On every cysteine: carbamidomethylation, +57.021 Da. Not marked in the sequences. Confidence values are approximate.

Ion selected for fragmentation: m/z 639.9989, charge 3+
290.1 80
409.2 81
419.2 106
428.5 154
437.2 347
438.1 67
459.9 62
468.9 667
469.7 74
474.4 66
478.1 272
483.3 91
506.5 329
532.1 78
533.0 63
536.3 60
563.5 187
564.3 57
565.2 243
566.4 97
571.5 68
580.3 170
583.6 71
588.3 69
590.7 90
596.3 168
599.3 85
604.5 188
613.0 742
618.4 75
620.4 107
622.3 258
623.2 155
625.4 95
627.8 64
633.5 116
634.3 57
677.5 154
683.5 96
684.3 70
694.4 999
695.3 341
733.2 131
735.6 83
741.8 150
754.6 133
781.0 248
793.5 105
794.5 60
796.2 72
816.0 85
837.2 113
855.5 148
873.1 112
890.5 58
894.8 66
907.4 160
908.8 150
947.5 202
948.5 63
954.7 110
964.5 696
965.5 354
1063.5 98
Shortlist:
- VRPTTQATVGNVEQFDR | confident, 99%
Modified residues: none
Elemental formula: C81H132N26O28
Monoisotopic mass: 1916.9704 Da
Mass error: +2.3 ppm
Matched intensity: 66%
Source protein: Lactose phosphotransferase system repressor (H641_03692, U1EZT6)
Residues: 147-163
Taxon: Cutibacterium granulosum
Precursor neutral mass: 1916.975 Da
Annotation: 290.1 y2+, 428.5 b8++, 437.2 y3+, 438.1 y3+ isotope, 468.9 b9-H2O++, 478.1 b9++, 506.5 b10++, 563.5 b11++, 565.2 y4+, 566.4 y4+ isotope, 613.0 b12++, 618.4 y11++, 677.5 b13++, 683.5 b6+, 694.4 y5+, 695.3 y5+ isotope, 741.8 b14++, 754.6 b7+, 793.5 y6+, 794.5 y6+ isotope, 855.5 b8+, 890.5 y7-NH3+, 907.4 y7+, 947.5 y8-NH3+, 948.5 y8-NH3+ isotope, 954.7 b9+, 964.5 y8+, 965.5 y8+ isotope, 1063.5 y9+

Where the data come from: Sampled organism(s): Cutibacterium granulosum DSM 20700. The proteins had been digested by trypsin. Mass spectrometer: Orbitrap Fusion Lumos. Fragmentation method: CID. Expect fragment mass errors of up to 0.5 m/z.